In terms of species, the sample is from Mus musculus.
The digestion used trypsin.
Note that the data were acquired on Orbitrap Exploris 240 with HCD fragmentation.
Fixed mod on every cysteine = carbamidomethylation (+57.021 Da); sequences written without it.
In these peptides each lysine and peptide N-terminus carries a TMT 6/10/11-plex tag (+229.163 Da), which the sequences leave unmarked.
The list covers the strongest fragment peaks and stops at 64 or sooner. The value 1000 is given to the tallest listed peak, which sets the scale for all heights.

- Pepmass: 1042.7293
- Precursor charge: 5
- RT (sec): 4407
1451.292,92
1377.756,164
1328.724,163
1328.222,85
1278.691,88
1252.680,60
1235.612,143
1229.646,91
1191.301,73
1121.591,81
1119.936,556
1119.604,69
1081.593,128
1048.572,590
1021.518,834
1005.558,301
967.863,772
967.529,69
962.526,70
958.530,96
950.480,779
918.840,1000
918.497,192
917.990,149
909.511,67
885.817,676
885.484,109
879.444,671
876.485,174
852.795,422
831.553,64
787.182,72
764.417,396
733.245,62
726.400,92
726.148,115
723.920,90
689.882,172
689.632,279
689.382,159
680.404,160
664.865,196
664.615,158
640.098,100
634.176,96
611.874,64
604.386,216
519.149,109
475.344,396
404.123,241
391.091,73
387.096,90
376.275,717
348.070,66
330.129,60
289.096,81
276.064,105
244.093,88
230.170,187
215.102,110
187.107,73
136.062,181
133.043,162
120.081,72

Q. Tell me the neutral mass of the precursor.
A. A neutral mass of 5208.610 Da follows from (m/z − 1.00728) × 5.

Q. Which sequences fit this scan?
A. MIKPFFHSLCDKYSNVVFLEVDVDDCQDVAADCEVK
Assignment confidence: 99%

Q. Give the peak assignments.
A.
ion	m/z
Imm-F	120.081
Imm-C(cam)	133.043
int. VD-28	187.107
int. VD	215.102
whole tag	230.170
int. QD	244.093
int. CD	276.064
int. CQ	289.096
int. DVD	330.129
y1	376.275
int. DDC	391.091
int. DCQ	404.123
y2	475.344
int. DDCQ	519.149
y3	604.386
b6^2	611.874
b7^2	680.404
b8^2	723.920
y4	764.417
b3	831.553
b15^3	852.795
y5	879.444
b16^3	885.817
b11^2	917.990
b11^2+i	918.497
b17^3	918.840
y6	950.480
b18^3	967.863
b19^3	1005.558
y7	1021.518
b20^3	1048.572
b21^3	1081.593
b22^3	1119.936
b24^3	1191.301
b25^3	1229.646
y9	1235.612
b15^2	1278.691
b16^2	1328.222
b16^2+i	1328.724
b17^2	1377.756
b18^2	1451.292

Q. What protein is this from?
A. Thioredoxin (Txn, P10639), residues 37 to 72.

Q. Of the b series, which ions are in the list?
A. b3, b6, b7, b8, b11, b15, b16, b17, b18, b19, b20, b21, b22, b24 and b25.

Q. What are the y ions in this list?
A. y1, y2, y3, y4, y5, y6, y7 and y9.